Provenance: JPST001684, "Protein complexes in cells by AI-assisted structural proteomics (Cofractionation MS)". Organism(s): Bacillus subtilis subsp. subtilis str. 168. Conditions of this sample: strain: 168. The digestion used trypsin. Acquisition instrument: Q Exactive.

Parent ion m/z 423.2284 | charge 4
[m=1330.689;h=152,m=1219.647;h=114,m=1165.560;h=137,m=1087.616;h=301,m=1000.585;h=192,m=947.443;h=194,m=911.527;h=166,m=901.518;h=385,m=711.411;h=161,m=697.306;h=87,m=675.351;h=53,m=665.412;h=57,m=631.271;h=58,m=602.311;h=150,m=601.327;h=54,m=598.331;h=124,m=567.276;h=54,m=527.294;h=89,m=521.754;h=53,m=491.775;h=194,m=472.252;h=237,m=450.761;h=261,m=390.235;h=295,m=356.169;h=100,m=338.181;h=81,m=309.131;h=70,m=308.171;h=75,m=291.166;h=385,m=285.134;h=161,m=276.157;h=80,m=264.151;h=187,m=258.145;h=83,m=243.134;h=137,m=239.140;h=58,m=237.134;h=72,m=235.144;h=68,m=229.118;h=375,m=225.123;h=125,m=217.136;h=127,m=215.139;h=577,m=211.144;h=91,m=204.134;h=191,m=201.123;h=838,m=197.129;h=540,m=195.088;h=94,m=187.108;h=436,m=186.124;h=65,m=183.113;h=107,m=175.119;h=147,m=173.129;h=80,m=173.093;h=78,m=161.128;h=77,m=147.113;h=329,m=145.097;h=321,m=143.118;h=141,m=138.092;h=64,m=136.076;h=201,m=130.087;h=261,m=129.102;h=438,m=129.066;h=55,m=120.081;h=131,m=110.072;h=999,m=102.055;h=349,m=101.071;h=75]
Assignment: VELENGHTVLAHVSGK - confident, 99%
Monoisotopic mass: 1688.8846 Da; Precursor mass error: -0.1 ppm; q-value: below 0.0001; From protein: Translation initiation factor IF-1 (infA, P20458); Position in protein: 24-39; Taxon: Bacillus subtilis; Observed mass: 1688.884 Da; Residues the ladder does not order: V1-E2, L3-E4, N5-H7, T8-V9
Annotation:
m/z 110.072: imm. H
m/z 201.123: a2
m/z 215.139: internal EL-CO
m/z 129.102: y1-H2O
m/z 187.108: y2-NH3
m/z 291.166: y3
m/z 229.118: b2
m/z 102.055: imm. E
m/z 147.113: y1
m/z 390.235: y4
m/z 130.087: y1-NH3
m/z 204.134: y2
m/z 264.151: y5²⁺
m/z 911.527: y9
m/z 711.411: y7
m/z 1330.689: y13-H2O
m/z 243.134: internal EL
m/z 225.123: internal EL-H2O
m/z 598.331: y6
m/z 1219.647: y12
m/z 195.088: internal GH
m/z 527.294: y5
m/z 338.181: internal HTV
m/z 308.171: internal AHV
m/z 237.134: internal HV
m/z 309.131: internal NGH
m/z 186.124: y2-H2O
m/z 601.327: y12-H2O²⁺
m/z 567.276: b5-H2O